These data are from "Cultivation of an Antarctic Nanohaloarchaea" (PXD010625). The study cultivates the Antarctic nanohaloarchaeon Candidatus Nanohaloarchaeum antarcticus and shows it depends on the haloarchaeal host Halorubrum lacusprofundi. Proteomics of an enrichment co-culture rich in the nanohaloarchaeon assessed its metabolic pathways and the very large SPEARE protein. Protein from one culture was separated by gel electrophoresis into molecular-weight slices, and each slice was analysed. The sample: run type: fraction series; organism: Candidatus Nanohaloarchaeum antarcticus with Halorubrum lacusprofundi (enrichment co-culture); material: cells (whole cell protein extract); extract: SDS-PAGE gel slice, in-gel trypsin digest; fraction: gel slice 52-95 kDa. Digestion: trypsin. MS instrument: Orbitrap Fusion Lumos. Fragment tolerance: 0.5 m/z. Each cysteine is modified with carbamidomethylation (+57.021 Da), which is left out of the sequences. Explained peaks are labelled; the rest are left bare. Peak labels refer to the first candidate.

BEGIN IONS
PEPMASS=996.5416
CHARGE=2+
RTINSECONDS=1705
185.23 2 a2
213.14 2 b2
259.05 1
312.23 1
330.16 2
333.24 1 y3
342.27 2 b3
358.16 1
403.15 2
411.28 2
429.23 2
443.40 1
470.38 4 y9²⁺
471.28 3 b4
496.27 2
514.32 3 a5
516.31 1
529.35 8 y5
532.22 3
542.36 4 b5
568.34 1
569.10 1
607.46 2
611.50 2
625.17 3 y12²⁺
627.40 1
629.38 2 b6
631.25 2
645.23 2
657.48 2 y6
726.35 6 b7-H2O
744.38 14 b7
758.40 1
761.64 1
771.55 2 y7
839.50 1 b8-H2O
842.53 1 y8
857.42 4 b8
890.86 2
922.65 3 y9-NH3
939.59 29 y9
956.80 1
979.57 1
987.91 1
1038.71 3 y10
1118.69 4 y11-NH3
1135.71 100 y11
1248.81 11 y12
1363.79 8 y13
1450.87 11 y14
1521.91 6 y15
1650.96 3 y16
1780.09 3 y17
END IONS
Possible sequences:
- IVEEASDIPVPANKPVTGR (almost certain, 99%)
Molecular formula: C87H146N24O29; Theoretical neutral mass: 1991.0688 Da; Intensity explained: 87%; Bonds covered: 14 of 18; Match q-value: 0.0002; Neutral mass: 1991.069 Da